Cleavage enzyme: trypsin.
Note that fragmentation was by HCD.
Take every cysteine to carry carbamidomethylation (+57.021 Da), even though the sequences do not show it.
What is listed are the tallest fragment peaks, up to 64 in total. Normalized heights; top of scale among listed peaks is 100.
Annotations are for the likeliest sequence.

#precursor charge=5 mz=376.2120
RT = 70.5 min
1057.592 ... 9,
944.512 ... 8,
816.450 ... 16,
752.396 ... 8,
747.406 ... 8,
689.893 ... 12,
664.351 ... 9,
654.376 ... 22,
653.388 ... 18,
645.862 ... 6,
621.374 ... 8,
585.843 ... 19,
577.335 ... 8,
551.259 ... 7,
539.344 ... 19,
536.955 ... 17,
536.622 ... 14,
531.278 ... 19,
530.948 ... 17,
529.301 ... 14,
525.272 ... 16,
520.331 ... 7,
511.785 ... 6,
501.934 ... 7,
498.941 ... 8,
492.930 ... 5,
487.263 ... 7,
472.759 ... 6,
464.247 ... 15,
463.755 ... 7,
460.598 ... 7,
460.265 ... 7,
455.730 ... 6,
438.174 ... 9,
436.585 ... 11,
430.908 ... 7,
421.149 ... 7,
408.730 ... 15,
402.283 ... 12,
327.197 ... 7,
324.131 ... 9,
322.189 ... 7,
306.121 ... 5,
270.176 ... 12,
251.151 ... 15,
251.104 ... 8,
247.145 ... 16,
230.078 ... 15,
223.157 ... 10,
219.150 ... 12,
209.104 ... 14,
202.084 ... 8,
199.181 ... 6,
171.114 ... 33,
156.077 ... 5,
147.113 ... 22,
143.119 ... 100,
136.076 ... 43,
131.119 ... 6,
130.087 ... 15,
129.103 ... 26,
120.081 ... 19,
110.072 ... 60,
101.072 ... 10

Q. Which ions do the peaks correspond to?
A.
- 147.11: y1
- 402.28: y3
- 539.34: y4
- 270.18: y4 2+
- 653.39: y5
- 327.20: y5 2+
- 816.45: y6
- 408.73: y6 2+
- 944.51: y7
- 472.76: y7 2+
- 1057.59: y8
- 529.30: y8 2+
- 585.84: y9 2+
- 654.38: y10 2+
- 436.59: y10 3+
- 689.89: y11 2+
- 460.27: y11 3+
- 747.41: y12 2+
- 536.62: y13 3+
- 171.11: b2
- 129.10: y1-H2O
- 130.09: y1-NH3
- 464.25: y7-NH3 2+
- 577.34: y9-NH3 2+
- 645.86: y10-NH3 2+
- 143.12: a2
- 202.08: int. ND-CO
- 209.10: int. AH
- 223.16: int. HL-CO
- 230.08: int. ND
- 251.15: int. HL
- 322.19: int. AHL
- 324.13: int. DAH
- 438.17: int. NDAH
- 101.07: imm(Q)
- 110.07: imm(H)
- 136.08: imm(Y)
- 460.60: y11 3+ isotope
- 536.96: y13 3+ isotope

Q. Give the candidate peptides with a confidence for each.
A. VAVNDAHLLQYNHRVK
Conf.: 99%
Runners-up: none in contention

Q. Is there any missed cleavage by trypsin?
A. 1 skipped, after R14.

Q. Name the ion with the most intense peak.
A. The ion at m/z 143.119 is a2, corresponding to the first 2 residues (VA), charge 1+, minus CO.

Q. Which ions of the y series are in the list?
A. y1, y3, y4, y5, y6, y7, y8, y9, y10, y11, y12 and y13.